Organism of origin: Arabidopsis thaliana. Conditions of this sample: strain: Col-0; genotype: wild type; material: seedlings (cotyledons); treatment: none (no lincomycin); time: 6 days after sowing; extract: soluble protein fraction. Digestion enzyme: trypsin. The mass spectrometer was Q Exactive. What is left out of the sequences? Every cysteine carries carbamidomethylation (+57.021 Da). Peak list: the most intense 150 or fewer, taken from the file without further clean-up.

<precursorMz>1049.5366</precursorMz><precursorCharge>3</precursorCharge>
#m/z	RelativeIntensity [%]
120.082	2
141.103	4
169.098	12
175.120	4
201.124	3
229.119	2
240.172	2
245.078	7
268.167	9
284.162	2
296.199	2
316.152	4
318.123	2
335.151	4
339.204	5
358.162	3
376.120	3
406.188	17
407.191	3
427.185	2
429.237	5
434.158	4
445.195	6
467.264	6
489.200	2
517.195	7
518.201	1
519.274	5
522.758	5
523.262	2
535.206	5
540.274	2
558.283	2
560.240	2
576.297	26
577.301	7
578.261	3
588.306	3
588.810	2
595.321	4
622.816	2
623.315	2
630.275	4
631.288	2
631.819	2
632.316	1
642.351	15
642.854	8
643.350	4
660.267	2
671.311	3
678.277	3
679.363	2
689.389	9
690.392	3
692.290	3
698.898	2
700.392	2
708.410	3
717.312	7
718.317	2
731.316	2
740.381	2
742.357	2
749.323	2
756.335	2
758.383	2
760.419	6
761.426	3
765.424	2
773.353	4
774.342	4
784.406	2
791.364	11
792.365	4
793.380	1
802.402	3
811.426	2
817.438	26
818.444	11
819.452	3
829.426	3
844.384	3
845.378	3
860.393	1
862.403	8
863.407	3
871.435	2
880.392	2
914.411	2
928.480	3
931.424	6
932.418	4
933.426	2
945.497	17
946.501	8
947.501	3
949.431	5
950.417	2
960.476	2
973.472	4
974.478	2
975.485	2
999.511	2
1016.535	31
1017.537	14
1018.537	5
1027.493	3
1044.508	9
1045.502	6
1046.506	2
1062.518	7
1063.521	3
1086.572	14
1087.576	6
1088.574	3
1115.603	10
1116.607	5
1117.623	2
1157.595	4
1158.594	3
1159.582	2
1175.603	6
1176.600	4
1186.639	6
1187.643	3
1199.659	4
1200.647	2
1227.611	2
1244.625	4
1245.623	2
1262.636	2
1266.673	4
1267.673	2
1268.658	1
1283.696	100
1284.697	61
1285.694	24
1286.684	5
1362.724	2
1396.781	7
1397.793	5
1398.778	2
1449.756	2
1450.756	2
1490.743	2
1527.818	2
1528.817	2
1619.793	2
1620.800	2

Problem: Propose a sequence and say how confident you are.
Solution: LSM[Oxidation]TENVASILSLDEMLPAVAQGAIGIACR (prob. 99%)

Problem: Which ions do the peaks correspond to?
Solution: int(PA-CO) = 141.103, int(PA) = 169.098, y_1+ = 175.120, b_2+ = 201.124, int(LD) = 229.119, int(DE) = 245.078, int(PAV) = 268.167, b_3-CH4SO+ = 284.162, int(SLD) = 316.152, y_2-NH3+ = 318.123, y_2+ = 335.151, int(PAVA) = 339.204, int(LDE) = 358.162, int(DEM) = 376.120, y_3+ = 406.188, y_3+ isotope = 407.191, int(LSLD) = 429.237, int(SLDE) = 445.195, int(PAVAQ) = 467.264, int(LDEM) = 489.200, y_4+ = 519.274, b_5-H2O+ = 560.240, y_5+ = 576.297, y_5+ isotope = 577.301, y_13++ = 642.351, y_13++ isotope = 642.854, y_13++ 2nd isotope = 643.350, b_6+ = 692.290, y_14++ = 698.898, y_7+ = 760.419, y_7+ isotope = 761.426, b_7-H2O+ = 773.353, b_7-NH3+ = 774.342, b_7+ = 791.364, b_7+ isotope = 792.365, y_8+ = 817.438, y_8+ isotope = 818.444, y_8+ 2nd isotope = 819.452, b_8-H2O+ = 844.384, b_8-NH3+ = 845.378, b_8+ = 862.403, b_8+ isotope = 863.407, y_9-NH3+ = 928.480, b_9-H2O+ = 931.424, y_9+ = 945.497, y_9+ isotope = 946.501, y_9+ 2nd isotope = 947.501, b_9+ = 949.431, y_10-NH3+ = 999.511, y_10+ = 1016.535, y_10+ isotope = 1017.537, y_10+ 2nd isotope = 1018.537, b_10-H2O+ = 1044.508, b_10+ = 1062.518, b_10+ isotope = 1063.521, y_11+ = 1115.603, y_11+ isotope = 1116.607, b_11-H2O+ = 1157.595, b_11-H2O+ isotope = 1158.594, b_11+ = 1175.603, b_11+ isotope = 1176.600, y_12+ = 1186.639, y_12+ isotope = 1187.643, b_12-H2O+ = 1244.625, b_12-H2O+ isotope = 1245.623, b_12+ = 1262.636, y_13-NH3+ = 1266.673, y_13-NH3+ isotope = 1267.673, y_13+ = 1283.696, y_13+ isotope = 1284.697, y_13+ 2nd isotope = 1285.694, y_14+ = 1396.781, y_14+ isotope = 1397.793, b_14+ = 1490.743, y_15+ = 1527.818, y_15+ isotope = 1528.817, b_15+ = 1619.793, b_15+ isotope = 1620.800

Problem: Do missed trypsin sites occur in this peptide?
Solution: Missed sites: 0.